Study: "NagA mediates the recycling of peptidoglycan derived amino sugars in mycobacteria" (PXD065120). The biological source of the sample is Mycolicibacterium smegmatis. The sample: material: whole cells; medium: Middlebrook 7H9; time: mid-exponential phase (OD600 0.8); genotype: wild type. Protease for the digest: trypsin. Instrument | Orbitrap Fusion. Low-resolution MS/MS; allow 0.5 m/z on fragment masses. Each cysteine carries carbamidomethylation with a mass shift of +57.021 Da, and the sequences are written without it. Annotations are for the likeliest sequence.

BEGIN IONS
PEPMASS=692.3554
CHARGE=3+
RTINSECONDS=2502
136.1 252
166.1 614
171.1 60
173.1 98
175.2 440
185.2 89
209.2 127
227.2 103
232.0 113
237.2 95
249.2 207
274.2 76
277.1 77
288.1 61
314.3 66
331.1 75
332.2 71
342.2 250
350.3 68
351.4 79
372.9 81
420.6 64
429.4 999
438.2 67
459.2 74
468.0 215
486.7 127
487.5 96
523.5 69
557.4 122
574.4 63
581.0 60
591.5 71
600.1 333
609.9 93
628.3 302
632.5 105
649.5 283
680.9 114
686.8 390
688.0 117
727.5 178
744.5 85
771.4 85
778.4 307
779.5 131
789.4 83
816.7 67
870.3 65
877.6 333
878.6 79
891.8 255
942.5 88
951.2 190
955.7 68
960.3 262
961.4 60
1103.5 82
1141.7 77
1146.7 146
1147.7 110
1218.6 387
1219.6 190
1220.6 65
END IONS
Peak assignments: y1 175.2 | y2 331.1 | y2++ 166.1 | y4 574.4 | y6 744.5 | y6++ 372.9 | y7++ 429.4 | y8++ 486.7 | y10++ 600.1 | y11++ 649.5 | y13++ 771.4 | b2 277.1 | b6 778.4 | b7 877.6 | b9 1103.5 | b10 1218.6 | b10++ 609.9 | b16++ 951.2 | y4-NH3 557.4 | y6-NH3 727.5 | a2 249.2 | a3 350.3 | precursor-H2O+++ 686.8 | imm Y 136.1 | b6 M+1 779.5 | b7 M+1 878.6 | b10 M+1 1219.6
Candidate sequences:
- YLTREDVPEDIVANERR [0.99]
Intensity explained: 61%; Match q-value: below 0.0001; Protein: Elongation factor Ts (tsf, A0QVB9); Position in protein: 191-207; Taxon: Mycolicibacterium smegmatis; Order taken from the database: Y1-L2, T3-R4, E5-D6, P8-E9, V12-A13, N14-E15